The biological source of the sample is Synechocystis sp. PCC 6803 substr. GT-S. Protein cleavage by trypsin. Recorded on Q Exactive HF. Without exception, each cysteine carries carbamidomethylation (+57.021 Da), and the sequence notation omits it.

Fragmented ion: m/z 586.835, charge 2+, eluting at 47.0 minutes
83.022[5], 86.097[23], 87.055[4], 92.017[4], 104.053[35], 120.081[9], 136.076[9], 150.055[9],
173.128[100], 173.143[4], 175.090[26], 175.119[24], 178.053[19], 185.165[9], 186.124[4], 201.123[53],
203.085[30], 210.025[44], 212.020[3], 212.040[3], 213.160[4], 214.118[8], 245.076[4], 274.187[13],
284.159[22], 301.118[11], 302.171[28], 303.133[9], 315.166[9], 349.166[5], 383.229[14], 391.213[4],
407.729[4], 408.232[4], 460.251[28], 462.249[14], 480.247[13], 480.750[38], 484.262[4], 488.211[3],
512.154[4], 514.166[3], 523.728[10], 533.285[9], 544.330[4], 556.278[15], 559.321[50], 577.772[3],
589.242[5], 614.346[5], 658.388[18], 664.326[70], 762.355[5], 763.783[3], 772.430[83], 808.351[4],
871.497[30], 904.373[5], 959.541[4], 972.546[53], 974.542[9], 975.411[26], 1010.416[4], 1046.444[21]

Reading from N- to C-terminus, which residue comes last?
That is arginine (R).

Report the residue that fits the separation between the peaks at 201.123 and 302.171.
Here the gap is 101.048, a match for threonine (T) with its residue mass of 101.048.

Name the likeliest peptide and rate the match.
SITVNVVGEVR
Estimated confidence: very high, 99%

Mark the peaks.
{"173.13": "a2", "772.43": "y7", "972.55": "y9", "201.12": "b2", "559.32": "y5", "871.50": "y8", "302.17": "b3", "460.25": "y4", "175.12": "y1", "86.10": "imm(L/I)", "284.16": "b3-H2O", "658.39": "y6", "383.23": "b4-H2O", "274.19": "y2", "315.17": "internal TVN", "214.12": "internal VN", "614.35": "b6", "87.06": "imm(N)", "186.12": "internal VN-CO"}

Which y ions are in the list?
y1, y2, y4, y5, y6, y7, y8 and y9.

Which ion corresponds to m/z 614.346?
The peak at m/z 614.346 is assigned to b6, which represents the first 6 residues (SITVNV), charge 1+.